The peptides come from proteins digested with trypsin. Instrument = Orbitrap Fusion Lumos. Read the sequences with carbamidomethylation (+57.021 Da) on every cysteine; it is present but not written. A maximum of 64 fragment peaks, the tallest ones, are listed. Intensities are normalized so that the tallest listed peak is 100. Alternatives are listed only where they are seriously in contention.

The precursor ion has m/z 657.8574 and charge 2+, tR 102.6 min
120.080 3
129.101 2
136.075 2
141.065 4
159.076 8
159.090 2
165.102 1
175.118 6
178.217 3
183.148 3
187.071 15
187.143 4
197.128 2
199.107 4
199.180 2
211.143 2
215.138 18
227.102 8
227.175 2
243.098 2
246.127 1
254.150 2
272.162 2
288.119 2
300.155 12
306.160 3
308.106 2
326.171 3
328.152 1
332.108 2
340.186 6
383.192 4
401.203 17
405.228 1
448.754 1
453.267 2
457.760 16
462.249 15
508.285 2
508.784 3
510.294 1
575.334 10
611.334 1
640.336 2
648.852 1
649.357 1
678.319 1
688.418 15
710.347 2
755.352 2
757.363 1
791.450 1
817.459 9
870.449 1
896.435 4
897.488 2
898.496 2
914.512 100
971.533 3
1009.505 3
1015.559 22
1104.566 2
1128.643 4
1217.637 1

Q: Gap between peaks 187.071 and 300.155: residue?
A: The two peaks differ by 113.084; this matches leucine or isoleucine (L/I), residue mass 113.084.

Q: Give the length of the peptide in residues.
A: Peptide length = 12 residues.

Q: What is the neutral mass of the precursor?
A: M = (m/z − 1.00728) × 2 = 1313.700 Da.

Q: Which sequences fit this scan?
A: GEITPELLGVMR
Match probability: 0.99

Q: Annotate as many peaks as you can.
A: {"159.08": "a2", "175.12": "y1", "187.07": "b2", "187.14": "IT-CO internal", "197.13": "IT-H2O internal", "199.11": "TP internal", "199.18": "LL-CO internal", "215.14": "IT internal", "227.10": "PE internal", "227.18": "LL internal", "272.16": "a3", "300.16": "b3", "306.16": "y2", "328.15": "TPE internal", "340.19": "PEL internal", "383.19": "b4-H2O", "401.20": "b4", "405.23": "y3", "448.75": "y8-H2O^2", "453.27": "PELL internal", "457.76": "y8^2", "462.25": "y4", "508.29": "y9^2", "508.78": "y9^2+i", "510.29": "PELLG internal", "575.33": "y5", "648.85": "precursor-H2O^2", "649.36": "precursor-H2O^2+i", "688.42": "y6", "817.46": "y7", "897.49": "y8-NH3", "898.50": "y8-NH3+i", "914.51": "y8", "1015.56": "y9", "1128.64": "y10"}

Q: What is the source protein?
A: Guanine nucleotide-binding protein G(z) subunit alpha (GNAZ, P19086), residues 118 to 129.

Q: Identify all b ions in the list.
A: b2, b3 and b4.

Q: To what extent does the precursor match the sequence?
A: The computed m/z is 657.8579; the error is therefore -0.8 ppm.